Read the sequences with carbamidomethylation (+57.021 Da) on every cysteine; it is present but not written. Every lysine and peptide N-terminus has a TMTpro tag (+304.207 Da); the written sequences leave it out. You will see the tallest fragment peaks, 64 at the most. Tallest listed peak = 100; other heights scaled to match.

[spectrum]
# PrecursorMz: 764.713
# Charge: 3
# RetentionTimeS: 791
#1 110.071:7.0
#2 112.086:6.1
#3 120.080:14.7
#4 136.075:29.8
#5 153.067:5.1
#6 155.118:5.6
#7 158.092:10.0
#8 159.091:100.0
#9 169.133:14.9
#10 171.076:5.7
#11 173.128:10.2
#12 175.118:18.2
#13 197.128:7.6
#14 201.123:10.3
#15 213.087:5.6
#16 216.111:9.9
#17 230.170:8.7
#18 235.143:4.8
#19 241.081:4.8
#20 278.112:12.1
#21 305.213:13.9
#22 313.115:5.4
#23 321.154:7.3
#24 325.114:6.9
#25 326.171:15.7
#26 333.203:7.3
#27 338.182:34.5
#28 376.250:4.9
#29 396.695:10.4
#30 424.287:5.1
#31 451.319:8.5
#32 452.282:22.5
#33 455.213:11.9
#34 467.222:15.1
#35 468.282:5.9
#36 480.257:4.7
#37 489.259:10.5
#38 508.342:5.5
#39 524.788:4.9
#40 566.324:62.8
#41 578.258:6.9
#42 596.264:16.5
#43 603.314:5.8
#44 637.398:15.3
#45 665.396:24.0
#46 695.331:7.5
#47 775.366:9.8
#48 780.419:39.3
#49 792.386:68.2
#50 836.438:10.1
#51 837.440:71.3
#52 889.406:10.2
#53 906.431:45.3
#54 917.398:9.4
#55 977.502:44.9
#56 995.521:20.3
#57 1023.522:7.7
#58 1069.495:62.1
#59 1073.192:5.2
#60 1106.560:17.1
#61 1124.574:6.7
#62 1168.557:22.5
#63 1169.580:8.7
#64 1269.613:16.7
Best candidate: FNVDGWTVYNPVEEYR (very high, 99%)
Modifications: only the fixed ones
Elemental formula: C100[13C]7H151N23[15N]2O31
Calculated mass: 2291.1183 Da
Matched intensity: 81%
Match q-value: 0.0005
Precursor neutral mass: 2291.117 Da
Peak assignments: 112.086 R-NH3 immonium; 120.080 F immonium; 136.075 Y immonium; 158.092 y1-NH3; 159.091 W immonium; 169.133 PV-CO internal; 173.128 TV-CO internal; 175.118 y1; 197.128 PV internal; 201.123 TV internal; 278.112 YN internal; 305.213 whole tag; 321.154 y2-NH3; 326.171 PVE internal; 338.182 y2; 396.695 y6^2; 424.287 a1; 452.282 b1; 455.213 PVEE internal; 467.222 y3; 566.324 b2; 578.258 y4-H2O; 596.264 y4; 637.398 a3; 665.396 b3; 695.331 y5; 775.366 y6-NH3; 780.419 b4; 792.386 y6; 837.440 b5; 889.406 y7-NH3; 906.431 y7; 995.521 a6; 1023.522 b6; 1069.495 y8; 1106.560 b7-H2O; 1124.574 b7; 1168.557 y9; 1269.613 y10

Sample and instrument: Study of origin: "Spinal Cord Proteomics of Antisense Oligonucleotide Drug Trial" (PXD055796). Organism of origin: Homo sapiens. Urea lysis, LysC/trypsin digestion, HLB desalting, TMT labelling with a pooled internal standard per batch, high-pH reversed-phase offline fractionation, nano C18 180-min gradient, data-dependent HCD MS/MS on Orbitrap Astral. The sample: run type: fraction series; material: spinal cord tissue; extract: high-pH reversed-phase peptide fraction; fraction: 86. enzyme=trypsin. Fragmentation was carried out by HCD, with Orbitrap Astral as the instrument.